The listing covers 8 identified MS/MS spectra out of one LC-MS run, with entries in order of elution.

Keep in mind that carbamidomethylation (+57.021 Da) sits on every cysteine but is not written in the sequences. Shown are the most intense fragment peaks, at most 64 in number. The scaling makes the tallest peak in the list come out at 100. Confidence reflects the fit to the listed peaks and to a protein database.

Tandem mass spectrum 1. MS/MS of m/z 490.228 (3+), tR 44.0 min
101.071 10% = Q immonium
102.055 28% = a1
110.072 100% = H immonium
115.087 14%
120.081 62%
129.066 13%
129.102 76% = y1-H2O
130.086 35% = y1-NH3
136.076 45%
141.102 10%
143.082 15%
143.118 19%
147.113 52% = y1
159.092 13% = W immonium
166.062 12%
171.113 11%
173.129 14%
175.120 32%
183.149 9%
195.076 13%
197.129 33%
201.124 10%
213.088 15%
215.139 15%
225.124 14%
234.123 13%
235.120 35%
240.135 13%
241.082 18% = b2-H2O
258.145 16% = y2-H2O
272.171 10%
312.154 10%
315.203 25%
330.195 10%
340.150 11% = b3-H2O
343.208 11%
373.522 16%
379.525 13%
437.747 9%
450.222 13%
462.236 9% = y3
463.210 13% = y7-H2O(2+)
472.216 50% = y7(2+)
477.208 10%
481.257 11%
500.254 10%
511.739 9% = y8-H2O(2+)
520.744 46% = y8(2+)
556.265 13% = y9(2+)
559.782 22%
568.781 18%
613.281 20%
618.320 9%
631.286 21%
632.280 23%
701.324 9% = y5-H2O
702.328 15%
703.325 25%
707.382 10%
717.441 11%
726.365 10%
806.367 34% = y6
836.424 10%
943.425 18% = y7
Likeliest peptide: EEVAPHSEQWEK
Probability: 99%
Monoisotopic mass: 1467.6630 Da; Intensity explained: 43%; Backbone bonds with an ion: 6 of 11; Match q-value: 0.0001

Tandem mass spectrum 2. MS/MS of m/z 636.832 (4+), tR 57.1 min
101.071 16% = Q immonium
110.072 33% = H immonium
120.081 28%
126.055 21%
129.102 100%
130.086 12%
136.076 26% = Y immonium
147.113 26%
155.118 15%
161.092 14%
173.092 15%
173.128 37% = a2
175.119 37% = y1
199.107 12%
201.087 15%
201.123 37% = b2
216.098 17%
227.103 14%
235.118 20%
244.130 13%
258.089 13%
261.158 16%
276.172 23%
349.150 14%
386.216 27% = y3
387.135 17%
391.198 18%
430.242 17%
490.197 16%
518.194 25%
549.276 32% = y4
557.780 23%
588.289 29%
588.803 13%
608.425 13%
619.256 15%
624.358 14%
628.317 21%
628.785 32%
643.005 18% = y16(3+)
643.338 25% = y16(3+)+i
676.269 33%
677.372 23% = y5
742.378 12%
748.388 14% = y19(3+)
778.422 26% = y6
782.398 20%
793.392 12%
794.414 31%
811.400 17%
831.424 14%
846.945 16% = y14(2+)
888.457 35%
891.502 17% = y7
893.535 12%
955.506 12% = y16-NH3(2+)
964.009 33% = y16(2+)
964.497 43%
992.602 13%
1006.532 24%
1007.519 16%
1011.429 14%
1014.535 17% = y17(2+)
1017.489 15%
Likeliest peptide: LSTSQTPHSQTDKLELTKYPNR
Probability: 99%
Monoisotopic mass: 2543.2980 Da; Intensity explained: 32%; Backbone bonds with an ion: 11 of 21; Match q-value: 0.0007

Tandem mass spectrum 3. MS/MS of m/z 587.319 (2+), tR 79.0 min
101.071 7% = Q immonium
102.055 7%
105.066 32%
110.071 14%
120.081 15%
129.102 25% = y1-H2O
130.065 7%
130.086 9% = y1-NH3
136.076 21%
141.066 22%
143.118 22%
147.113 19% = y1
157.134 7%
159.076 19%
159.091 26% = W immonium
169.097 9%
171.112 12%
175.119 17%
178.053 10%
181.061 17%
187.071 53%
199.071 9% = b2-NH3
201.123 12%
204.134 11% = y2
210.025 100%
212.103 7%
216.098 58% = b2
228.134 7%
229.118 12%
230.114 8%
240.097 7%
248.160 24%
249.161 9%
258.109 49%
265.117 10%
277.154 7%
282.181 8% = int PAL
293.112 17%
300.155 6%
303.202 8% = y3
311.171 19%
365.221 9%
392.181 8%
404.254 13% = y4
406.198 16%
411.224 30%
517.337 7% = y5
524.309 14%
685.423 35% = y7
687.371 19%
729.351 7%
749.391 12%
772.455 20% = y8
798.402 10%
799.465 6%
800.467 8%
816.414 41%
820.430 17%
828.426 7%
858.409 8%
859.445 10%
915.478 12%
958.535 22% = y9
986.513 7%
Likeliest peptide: SQWSPALTVGK
Probability: 99%
Monoisotopic mass: 1172.6190 Da; Intensity explained: 25%; Backbone bonds with an ion: 8 of 10; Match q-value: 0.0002

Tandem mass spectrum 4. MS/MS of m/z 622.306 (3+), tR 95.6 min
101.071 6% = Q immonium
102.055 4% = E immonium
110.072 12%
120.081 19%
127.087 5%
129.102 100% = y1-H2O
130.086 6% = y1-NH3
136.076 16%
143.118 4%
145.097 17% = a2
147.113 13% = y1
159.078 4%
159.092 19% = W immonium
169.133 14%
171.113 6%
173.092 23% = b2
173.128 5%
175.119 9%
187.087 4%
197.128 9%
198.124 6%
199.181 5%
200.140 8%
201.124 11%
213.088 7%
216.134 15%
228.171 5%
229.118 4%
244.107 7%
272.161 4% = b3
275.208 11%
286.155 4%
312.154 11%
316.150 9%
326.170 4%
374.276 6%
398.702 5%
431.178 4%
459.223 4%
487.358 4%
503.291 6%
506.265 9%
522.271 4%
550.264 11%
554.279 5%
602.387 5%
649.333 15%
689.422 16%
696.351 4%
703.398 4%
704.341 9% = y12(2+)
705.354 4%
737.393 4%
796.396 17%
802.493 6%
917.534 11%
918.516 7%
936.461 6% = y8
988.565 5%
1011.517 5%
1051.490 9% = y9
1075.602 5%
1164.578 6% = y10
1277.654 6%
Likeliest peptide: TAVWGWLDSQKETTDK
Probability: 90%
Monoisotopic mass: 1863.9003 Da; Intensity explained: 36%; Backbone bonds with an ion: 7 of 15; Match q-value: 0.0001

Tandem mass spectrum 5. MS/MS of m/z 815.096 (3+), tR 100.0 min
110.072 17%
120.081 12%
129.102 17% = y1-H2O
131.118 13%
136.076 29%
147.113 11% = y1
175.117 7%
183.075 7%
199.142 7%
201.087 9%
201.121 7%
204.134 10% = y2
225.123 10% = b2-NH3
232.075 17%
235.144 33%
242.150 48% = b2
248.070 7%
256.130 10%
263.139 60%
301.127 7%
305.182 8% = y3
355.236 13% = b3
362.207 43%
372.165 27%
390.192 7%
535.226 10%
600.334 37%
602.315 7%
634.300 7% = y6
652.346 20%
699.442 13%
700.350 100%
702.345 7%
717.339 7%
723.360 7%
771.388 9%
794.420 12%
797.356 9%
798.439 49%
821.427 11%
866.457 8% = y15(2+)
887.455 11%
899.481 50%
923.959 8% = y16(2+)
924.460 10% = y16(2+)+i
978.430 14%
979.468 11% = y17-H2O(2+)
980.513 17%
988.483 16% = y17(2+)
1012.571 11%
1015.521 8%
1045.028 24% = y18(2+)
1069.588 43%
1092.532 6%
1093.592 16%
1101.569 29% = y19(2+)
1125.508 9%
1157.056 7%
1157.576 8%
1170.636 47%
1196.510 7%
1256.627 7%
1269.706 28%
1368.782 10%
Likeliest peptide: IQLLEDDLDRTQQKLEEATGK
Probability: 90%
Monoisotopic mass: 2442.2602 Da; Intensity explained: 20%; Backbone bonds with an ion: 9 of 20; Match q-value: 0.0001
Probable second peptide in the scan: YVVVTGITPTPLGEGK/2 at m/z 815.96, with 263.14 b2, 362.21 b3, 600.33 y6, 798.44 y8, 899.48 y9, 1012.57 y10, 1069.59 y11, 1170.64 y12, 1269.71 y13, 1368.78 y14

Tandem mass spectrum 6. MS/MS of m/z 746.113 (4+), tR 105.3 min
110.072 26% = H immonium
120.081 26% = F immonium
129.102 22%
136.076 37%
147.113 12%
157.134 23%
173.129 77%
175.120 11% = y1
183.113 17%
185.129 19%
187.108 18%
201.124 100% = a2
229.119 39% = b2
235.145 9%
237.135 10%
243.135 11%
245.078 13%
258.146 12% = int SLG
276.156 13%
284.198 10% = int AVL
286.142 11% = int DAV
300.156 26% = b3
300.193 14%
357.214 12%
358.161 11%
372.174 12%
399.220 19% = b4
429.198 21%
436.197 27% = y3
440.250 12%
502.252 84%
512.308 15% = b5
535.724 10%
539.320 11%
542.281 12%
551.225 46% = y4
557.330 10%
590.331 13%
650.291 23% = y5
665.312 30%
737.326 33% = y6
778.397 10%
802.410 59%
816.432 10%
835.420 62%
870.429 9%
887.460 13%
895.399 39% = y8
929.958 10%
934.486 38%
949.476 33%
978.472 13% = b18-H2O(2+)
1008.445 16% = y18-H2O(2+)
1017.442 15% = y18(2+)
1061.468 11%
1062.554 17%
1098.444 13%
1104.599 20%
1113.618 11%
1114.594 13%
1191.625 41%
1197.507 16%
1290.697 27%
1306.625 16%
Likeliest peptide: LDAVLIHVSPPDQHGFCSLGTSVDCTR
Probability: 90%
Monoisotopic mass: 2980.4171 Da; Intensity explained: 35%; Backbone bonds with an ion: 11 of 26; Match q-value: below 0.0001

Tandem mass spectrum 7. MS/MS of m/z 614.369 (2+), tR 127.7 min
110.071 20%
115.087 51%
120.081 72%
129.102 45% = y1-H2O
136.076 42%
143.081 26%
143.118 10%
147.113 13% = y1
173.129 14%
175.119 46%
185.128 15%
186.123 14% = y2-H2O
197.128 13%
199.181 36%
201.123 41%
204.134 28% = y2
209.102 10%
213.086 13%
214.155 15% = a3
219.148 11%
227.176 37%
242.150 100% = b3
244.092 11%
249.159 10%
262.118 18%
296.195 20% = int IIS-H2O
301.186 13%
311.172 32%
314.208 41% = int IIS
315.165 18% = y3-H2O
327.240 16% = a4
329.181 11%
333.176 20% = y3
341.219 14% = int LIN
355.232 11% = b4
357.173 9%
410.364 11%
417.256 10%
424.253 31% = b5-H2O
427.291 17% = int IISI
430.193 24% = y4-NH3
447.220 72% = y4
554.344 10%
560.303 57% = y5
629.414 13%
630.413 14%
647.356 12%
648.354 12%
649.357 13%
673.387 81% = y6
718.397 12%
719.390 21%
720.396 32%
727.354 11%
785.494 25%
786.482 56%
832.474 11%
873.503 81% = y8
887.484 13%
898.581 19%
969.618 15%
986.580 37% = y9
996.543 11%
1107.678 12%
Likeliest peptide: AGIISILINEGK
Probability: 99%
Monoisotopic mass: 1226.7234 Da; Intensity explained: 46%; Backbone bonds with an ion: 8 of 11; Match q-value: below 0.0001

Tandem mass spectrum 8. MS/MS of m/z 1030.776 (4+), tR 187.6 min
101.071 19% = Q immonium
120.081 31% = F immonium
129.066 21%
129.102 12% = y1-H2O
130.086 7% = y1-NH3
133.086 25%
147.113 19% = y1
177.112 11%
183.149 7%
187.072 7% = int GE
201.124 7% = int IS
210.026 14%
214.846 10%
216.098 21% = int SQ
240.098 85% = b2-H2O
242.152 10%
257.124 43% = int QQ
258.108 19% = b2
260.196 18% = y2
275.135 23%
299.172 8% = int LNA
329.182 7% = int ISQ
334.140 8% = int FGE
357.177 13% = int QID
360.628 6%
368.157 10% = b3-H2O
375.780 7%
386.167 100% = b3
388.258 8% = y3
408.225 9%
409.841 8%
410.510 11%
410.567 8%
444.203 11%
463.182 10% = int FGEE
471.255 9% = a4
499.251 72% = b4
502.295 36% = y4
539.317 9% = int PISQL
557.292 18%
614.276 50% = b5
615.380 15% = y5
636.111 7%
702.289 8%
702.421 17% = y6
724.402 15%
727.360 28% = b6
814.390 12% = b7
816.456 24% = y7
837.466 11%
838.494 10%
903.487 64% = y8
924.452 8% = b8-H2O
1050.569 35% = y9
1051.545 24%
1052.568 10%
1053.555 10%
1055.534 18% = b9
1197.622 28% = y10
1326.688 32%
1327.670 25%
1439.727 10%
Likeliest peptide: (+42.01)-SQQIDISQLPISQLNALAQQFGEEIEFFSNSLNQLK
Probability: 99%
Monoisotopic mass: 4119.0801 Da; Intensity explained: 71%; Backbone bonds with an ion: 17 of 35; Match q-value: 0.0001

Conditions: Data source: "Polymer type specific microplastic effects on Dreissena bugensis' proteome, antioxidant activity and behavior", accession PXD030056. Sample from Dreissena rostriformis bugensis. Recorded for this sample: material: digestive gland. Peptides were generated by digestion with trypsin. Data were collected on Q Exactive HF-X.